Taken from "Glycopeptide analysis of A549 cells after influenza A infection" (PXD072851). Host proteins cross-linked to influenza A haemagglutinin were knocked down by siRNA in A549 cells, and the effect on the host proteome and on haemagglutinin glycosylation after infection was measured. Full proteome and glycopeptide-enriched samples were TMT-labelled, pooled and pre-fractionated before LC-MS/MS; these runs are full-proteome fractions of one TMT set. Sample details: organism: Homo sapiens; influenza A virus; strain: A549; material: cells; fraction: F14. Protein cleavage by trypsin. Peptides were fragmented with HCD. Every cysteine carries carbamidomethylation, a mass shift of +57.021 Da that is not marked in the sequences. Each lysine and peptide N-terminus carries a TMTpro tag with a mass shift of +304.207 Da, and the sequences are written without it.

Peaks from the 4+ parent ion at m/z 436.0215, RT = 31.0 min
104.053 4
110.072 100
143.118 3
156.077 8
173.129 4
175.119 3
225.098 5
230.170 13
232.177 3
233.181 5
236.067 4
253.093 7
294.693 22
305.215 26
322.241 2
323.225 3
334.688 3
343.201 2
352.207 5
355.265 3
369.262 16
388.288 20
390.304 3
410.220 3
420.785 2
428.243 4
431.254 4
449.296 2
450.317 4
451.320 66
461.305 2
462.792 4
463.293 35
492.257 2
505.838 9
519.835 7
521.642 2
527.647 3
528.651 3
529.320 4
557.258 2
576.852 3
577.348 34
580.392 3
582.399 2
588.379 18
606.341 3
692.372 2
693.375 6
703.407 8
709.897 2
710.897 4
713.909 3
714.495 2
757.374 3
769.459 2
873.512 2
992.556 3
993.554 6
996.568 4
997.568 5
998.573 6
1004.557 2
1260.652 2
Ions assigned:
y1: 451.320
y2: 588.379
y2 2+: 294.693
y3: 703.407
y3 2+: 352.207
y5: 873.512
y6: 1004.557
b1 2+: 369.262
b3 2+: 463.293
b4 2+: 519.835
b5 2+: 577.348
y3-H2O 2+: 343.201
internal DH-CO: 225.098
internal DH: 253.093
immonium M: 104.053
immonium H: 110.072
tag ion: 305.215
Best match: KMGIDHK - 99%
Formula: C59[13C]21H136N14[15N]6O19S; Monoisotopic mass: 1740.0538 Da; Mass error: +1.8 ppm; Matched intensity: 65%; Bond coverage: 6 of 6; Protein: RNA-splicing ligase RtcB homolog (RTCB, Q9Y3I0); Position in protein: 245-251; Species: Homo sapiens; Observed mass: 1740.057 Da